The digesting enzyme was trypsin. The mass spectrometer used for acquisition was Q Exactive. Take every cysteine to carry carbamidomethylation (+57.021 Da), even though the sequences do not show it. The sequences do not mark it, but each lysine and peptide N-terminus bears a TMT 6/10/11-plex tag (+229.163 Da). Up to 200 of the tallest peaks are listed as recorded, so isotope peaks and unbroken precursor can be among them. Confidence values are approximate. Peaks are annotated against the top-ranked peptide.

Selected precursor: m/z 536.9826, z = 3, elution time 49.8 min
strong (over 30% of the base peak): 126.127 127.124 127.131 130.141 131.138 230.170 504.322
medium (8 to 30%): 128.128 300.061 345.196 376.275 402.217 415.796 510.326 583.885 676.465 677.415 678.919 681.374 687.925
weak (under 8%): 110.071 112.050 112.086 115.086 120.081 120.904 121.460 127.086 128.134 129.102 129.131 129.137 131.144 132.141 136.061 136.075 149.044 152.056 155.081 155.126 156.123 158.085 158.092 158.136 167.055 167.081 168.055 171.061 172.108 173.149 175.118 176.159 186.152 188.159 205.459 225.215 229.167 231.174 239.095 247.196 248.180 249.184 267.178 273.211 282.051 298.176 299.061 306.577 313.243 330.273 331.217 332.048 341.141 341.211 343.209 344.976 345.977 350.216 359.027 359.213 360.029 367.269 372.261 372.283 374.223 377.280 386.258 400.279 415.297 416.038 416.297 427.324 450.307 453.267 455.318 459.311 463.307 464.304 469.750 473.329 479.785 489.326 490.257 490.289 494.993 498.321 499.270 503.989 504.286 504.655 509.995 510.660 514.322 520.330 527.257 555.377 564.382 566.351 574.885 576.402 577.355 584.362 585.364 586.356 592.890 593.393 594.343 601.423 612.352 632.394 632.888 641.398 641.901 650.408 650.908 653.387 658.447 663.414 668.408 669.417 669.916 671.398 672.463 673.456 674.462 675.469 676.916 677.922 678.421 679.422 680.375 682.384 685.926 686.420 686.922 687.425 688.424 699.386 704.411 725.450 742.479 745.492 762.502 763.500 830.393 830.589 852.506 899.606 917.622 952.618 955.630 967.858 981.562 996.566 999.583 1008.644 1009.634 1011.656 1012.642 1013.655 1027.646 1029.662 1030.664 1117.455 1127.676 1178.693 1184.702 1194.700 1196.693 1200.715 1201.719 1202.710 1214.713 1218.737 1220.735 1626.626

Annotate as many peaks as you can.
reporter (126.127), reporter (127.124), reporter (127.131), reporter (128.128), reporter (128.134), reporter (129.131), reporter (129.137), reporter (130.141), reporter (131.138), reporter (131.144), reporter iso1 (132.141), tag ion (230.170), tag ion iso1 (231.174), b1 (345.196), y2++ (367.269), a2 (374.223), y1 (376.275), y1 iso1 (377.280), b2 (402.217), y3++ (415.796), y3++ iso1 (416.297), y4-H3PO4++ (450.307), y4-H2O++ (490.289), b3 (499.270), precursor-H3PO4+++ (504.322), precursor-H3PO4+++ iso1 (504.655), y6-H3PO4++ (555.377), y7-H3PO4++ (583.885), a4 (584.362), a4 iso1 (585.364), b4-H2O (594.343), b4 (612.352), b5-H3PO4 (681.374), b5-H3PO4 iso1 (682.384), y3 (830.589), y4-H3PO4 (899.606)

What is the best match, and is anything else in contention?
DGPIS(+79.97)PKK
Posterior probability: 99%

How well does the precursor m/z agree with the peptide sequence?
Computed m/z 536.9825, giving +0.2 ppm error.

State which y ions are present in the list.
y1, y2 and y3.

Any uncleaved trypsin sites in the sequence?
1 (after K7).